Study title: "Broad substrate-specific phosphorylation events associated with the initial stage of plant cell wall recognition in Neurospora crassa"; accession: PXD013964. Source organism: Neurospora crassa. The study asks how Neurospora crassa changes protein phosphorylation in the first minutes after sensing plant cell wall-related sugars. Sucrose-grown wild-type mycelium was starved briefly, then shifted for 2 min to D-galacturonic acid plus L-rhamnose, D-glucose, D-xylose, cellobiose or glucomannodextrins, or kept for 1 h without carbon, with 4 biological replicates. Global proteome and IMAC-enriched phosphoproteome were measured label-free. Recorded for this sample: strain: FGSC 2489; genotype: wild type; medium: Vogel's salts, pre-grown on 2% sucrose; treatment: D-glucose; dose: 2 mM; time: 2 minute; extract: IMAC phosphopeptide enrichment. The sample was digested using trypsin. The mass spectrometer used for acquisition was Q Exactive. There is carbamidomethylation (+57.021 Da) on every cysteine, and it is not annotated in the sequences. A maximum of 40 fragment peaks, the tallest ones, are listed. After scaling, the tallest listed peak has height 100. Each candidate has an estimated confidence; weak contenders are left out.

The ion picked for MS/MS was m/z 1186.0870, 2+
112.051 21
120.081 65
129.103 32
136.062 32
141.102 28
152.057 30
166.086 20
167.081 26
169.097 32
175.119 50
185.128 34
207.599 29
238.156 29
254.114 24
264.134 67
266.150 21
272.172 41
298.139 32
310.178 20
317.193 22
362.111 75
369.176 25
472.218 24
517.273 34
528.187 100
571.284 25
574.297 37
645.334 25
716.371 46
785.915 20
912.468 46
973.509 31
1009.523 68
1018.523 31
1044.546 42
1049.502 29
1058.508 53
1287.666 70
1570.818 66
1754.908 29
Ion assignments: 141.102 internal AP-CO, 169.097 internal AP, 175.119 y1+, 185.128 b2+, 238.156 b3-H2O+, 266.150 internal APP, 272.172 y2+, 362.111 internal PPS(+79.97), 369.176 internal PSPS, 517.273 y5+, 574.297 y6+, 645.334 y7+, 716.371 y8+, 785.915 y18++, 912.468 y21-H3PO4++, 973.509 y11+, 1009.523 y23-H3PO4++, 1044.546 y12+, 1049.502 y23-H2O++, 1058.508 y23++, 1287.666 y15+, 1570.818 y18+, 1754.908 y20+
Sequences that fit:
* ALAPPS(+79.97)PSPSVGSVASAVAAGSGTPR [probable, 90%]
* ALAPPSPS(+79.97)PSVGSVASAVAAGSGTPR [unlikely, 5%]
The doubt is over which residue is modified.
PTMs: phosphorylation on S6
Molecular formula: C98H164N29O37P
Calculated mass: 2370.1581 Da
Matched intensity: 61%
Bonds covered: 13 of 25
Order not shown by the fragments: A1-L2, P4-S6, P7-S8, P9-V11, G12-V14, S16-V18, S22-T24